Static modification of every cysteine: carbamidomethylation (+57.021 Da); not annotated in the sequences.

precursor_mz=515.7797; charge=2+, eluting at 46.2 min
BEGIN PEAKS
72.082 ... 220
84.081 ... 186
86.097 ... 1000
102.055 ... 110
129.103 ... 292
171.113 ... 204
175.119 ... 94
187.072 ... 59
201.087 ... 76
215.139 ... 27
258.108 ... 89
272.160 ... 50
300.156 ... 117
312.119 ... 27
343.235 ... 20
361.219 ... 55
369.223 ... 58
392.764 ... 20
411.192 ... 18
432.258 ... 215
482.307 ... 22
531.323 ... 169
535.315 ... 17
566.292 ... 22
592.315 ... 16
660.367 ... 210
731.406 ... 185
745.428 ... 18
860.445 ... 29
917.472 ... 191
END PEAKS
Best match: IGEAEVASVR, near certain, 99%
Elemental formula: C43H75N13O16
Theoretical neutral mass: 1029.5455 Da
Matched intensity: 81%
Backbone bonds with an ion: 8 of 9
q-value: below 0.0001
Source protein: Phosphoglucomutase-2 (pgm-2, O45934)
Precursor neutral mass: 1029.545 Da
What each peak is:
BEGIN PEAKS
72.082 ... 220 immonium V
84.081 ... 186 ?
86.097 ... 1000 immonium L/I
102.055 ... 110 immonium E
129.103 ... 292 ?
171.113 ... 204 b2
175.119 ... 94 y1
187.072 ... 59 int GE
201.087 ... 76 int EA
215.139 ... 27 ?
258.108 ... 89 int GEA
272.160 ... 50 a3
300.156 ... 117 b3
312.119 ... 27 ?
343.235 ... 20 ?
361.219 ... 55 y3
369.223 ... 58 ?
392.764 ... 20 ?
411.192 ... 18 ?
432.258 ... 215 y4
482.307 ... 22 ?
531.323 ... 169 y5
535.315 ... 17 ?
566.292 ... 22 ?
592.315 ... 16 ?
660.367 ... 210 y6
731.406 ... 185 y7
745.428 ... 18 ?
860.445 ... 29 y8
917.472 ... 191 y9
END PEAKS

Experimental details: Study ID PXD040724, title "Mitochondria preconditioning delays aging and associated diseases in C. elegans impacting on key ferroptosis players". Origin (species): Caenorhabditis elegans. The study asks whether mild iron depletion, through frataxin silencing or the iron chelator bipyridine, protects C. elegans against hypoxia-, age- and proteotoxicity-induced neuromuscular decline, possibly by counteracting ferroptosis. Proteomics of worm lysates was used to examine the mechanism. The sample: material: whole worms; extract: tryptic digest of worm lysate. Enzyme used for proteolysis: trypsin. Acquired on Q Exactive.